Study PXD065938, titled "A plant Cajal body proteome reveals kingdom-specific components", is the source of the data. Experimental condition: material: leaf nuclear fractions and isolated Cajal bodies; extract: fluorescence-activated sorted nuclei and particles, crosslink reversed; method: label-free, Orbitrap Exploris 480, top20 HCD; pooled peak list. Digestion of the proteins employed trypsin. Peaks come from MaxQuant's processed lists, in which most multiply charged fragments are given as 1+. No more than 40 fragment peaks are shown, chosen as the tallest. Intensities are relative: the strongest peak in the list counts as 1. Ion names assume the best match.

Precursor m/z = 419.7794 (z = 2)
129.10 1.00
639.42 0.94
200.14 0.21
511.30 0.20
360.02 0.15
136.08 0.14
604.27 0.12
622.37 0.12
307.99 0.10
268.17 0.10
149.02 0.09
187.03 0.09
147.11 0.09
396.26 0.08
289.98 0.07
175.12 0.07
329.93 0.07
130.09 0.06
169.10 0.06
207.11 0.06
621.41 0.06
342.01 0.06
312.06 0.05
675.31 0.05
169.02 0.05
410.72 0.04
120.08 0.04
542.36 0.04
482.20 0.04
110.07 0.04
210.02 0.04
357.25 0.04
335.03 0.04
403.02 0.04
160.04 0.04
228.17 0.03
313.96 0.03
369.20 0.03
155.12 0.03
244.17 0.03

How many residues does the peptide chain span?
8 residues.

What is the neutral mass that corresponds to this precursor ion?
The expression (m/z − 1.00728) × 2 evaluates to 837.544 Da.

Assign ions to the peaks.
{"y1-H2O": 129.10, "y1-NH3": 130.09, "y1": 147.11, "b2": 200.14, "y2": 244.17, "internal-PAV": 268.17, "internal-KPAV": 396.26, "y5": 542.36, "y6": 639.42}

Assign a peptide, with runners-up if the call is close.
AKPAVKPK (prob. 0.95)

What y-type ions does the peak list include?
y1, y2, y5 and y6.

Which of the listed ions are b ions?
b2.

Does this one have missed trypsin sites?
Missed sites: 0.

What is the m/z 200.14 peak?
The peak at m/z 200.14 is b2: the first 2 residues (AK), charge 1+.